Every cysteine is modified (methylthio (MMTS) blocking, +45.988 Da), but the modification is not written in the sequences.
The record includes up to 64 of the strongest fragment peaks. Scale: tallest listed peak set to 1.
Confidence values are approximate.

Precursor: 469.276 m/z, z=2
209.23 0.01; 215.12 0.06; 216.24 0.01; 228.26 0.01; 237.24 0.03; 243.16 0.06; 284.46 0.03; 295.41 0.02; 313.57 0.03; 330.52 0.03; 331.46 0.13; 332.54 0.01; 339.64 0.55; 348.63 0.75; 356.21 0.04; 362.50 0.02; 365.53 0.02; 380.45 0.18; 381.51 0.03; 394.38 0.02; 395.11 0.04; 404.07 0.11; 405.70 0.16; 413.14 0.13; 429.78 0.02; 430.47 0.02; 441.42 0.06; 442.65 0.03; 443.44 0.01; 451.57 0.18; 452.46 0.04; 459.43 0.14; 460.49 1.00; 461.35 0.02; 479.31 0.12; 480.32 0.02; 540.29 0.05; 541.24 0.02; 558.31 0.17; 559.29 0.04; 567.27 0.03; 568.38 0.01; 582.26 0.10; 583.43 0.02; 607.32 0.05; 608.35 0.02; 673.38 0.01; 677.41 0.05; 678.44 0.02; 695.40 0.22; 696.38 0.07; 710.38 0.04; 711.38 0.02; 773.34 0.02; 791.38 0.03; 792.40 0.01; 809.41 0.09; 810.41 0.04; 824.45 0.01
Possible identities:
  IEHVKPSK [99%]
Mods: none | Theoretical neutral mass: 936.5393 Da | Backbone bonds with an ion: 6 of 7 | From protein: Large ribosomal subunit protein eL21 (BEMITA_LOCUS7873, A0A9P0AAD5) | Position in protein: 93-100 | Residues the ladder does not order: P6-S7
Matched peaks: 215.12 (a2), 243.16 (b2), 331.46 (y3), 348.63 (y6++), 380.45 (b3), 381.51 (b3 13C), 413.14 (y7++), 441.42 (y4-H2O), 459.43 (y4), 460.49 (parent-H2O++), 479.31 (b4), 480.32 (b4 13C), 540.29 (y5-H2O), 541.24 (y5-H2O 13C), 558.31 (y5), 559.29 (y5 13C), 607.32 (b5), 608.35 (b5 13C), 677.41 (y6-H2O), 695.40 (y6), 696.38 (y6 13C), 791.38 (b7), 792.40 (b7 13C)

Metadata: Species: Bemisia tabaci. Experimental condition: material: whole adult insects; medium: cotton seedlings. The sample was digested using trypsin. MS/MS acquired on LTQ Orbitrap Velos. MS2 resolution: low (0.5 m/z tolerance).